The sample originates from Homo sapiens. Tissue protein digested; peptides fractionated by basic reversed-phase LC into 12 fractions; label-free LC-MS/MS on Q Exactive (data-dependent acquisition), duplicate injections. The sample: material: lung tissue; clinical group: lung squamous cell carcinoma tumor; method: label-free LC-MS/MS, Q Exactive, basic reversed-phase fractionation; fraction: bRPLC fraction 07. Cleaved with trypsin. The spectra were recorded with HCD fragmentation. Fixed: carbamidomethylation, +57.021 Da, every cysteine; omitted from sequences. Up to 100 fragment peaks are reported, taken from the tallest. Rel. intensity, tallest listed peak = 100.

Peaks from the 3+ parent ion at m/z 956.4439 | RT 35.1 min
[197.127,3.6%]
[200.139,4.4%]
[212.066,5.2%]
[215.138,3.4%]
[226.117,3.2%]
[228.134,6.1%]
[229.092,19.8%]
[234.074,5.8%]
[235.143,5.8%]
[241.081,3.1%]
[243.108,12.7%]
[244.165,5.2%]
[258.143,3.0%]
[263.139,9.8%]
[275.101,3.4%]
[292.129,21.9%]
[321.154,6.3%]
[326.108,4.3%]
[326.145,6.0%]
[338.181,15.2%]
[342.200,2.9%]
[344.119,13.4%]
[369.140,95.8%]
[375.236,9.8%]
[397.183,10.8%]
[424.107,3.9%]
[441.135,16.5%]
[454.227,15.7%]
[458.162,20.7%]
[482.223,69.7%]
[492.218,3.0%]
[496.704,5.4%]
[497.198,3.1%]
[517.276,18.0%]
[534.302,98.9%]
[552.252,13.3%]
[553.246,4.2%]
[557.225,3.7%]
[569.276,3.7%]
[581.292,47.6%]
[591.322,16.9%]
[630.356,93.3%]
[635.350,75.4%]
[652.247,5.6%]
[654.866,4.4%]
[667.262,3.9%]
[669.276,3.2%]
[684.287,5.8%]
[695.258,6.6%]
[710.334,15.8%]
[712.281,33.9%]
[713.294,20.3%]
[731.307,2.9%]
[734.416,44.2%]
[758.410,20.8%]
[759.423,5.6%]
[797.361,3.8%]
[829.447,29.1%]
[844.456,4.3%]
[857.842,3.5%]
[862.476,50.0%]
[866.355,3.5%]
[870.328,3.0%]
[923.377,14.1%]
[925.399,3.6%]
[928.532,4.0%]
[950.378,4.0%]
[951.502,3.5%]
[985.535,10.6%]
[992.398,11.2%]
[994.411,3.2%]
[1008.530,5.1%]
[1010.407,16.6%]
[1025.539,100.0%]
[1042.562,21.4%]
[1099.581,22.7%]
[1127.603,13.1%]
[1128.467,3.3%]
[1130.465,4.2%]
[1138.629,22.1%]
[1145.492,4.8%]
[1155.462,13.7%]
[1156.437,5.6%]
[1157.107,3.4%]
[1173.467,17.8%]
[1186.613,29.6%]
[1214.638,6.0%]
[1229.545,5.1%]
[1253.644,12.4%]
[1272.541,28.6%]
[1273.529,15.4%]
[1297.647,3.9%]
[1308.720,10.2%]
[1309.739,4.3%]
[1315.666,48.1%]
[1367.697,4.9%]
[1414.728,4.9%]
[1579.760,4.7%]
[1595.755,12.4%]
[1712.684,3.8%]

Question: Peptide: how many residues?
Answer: The peptide has 24 residues.

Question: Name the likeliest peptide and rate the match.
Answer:
  (carb)-QATAHCPNSYVNNNDIYQVTPVYR | 0.99

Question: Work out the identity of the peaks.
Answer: 338.181 [y2], 534.302 [y4], 635.350 [y5], 734.416 [y6], 862.476 [y7], 1025.539 [y8], 1138.629 [y9], 1253.644 [y10], 1367.697 [y11], 243.108 [b2], 552.252 [b5], 712.281 [b6], 923.377 [b8], 1010.407 [b9], 1173.467 [b10], 1272.541 [b11], 321.154 [y2-17], 517.276 [y4-17], 326.145 [b3-18], 397.183 [b4-18], 695.258 [b6-17], 992.398 [b9-18], 496.704 [b9-18(2+)], 497.198 [b9-17(2+)], 1155.462 [b10-18], 1156.437 [b10-17], 994.411 [b17-18(2+)], 684.287 [a6], 197.127 [int(PV)], 200.139 [int(QV-28)], 228.134 [int(QV)], 229.092 [int(NN)], 235.143 [int(YV-28)], 263.139 [int(YV)], 292.129 [int(YQ)], 344.119 [int(NND)], 458.162 [int(NNND)]

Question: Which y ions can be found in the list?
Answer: y2, y4, y5, y6, y7, y8, y9, y10 and y11.

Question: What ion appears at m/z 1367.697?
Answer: You are looking at y11 at m/z 1367.697, which corresponds to the last 11 residues (NDIYQVTPVYR), charge 1+.

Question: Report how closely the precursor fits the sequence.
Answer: Against the calculated m/z of 956.4437, the error is +0.2 ppm.

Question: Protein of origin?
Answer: Tubulointerstitial nephritis antigen-like (TINAGL1, Q9GZM7), residues 322 to 345.